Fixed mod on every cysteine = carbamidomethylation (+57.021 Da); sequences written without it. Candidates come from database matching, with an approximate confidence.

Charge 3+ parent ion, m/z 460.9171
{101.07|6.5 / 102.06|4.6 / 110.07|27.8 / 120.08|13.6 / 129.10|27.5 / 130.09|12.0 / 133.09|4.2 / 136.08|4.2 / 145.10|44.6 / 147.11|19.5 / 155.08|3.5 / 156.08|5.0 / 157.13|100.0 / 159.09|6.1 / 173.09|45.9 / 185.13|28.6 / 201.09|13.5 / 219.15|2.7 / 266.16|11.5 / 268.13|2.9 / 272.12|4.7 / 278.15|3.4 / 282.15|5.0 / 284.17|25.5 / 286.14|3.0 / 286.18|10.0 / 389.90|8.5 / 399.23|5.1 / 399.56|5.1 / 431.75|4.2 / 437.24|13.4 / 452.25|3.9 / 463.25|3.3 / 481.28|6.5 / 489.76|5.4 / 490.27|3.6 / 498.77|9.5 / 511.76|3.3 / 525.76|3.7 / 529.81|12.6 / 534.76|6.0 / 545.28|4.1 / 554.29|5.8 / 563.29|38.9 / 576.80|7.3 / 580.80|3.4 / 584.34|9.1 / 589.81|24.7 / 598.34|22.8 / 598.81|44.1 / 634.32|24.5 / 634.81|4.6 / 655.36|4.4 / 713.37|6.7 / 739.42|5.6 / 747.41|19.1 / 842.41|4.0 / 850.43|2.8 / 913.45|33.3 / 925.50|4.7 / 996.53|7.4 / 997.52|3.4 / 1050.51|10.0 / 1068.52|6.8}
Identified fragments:
  147.11 y1
  284.17 y2
  739.42 y6
  925.50 y7
  463.25 y7^2
  996.53 y8
  498.77 y8^2
  563.29 y9^2
  598.81 y10^2
  655.36 y11^2
  185.13 b2
  713.37 b7
  129.10 y1-H2O
  130.09 y1-NH3
  266.16 y2-H2O
  489.76 y8-H2O^2
  554.29 y9-H2O^2
  589.81 y10-H2O^2
  157.13 a2
  173.09 internal AE-CO
  201.09 internal AE
  272.12 internal AEA
  102.06 immonium E
  110.07 immonium H
  159.09 immonium W
Shortlist:
  AIAEAWARLDHK (secure, 99%)
Bond coverage: 9 of 11
Observed mass: 1379.729 Da
Termini: one end was not made by the enzyme

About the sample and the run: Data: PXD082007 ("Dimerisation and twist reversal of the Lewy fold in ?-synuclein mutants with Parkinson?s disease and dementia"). Sample origin: Homo sapiens. Experimental condition: material: brain; extract: sarkosyl-insoluble fraction; clinical group: Parkinson's disease; method: label-free LC-MS/MS, Q Exactive Plus. The peptides result from digestion with trypsin. Fragmentation type: HCD.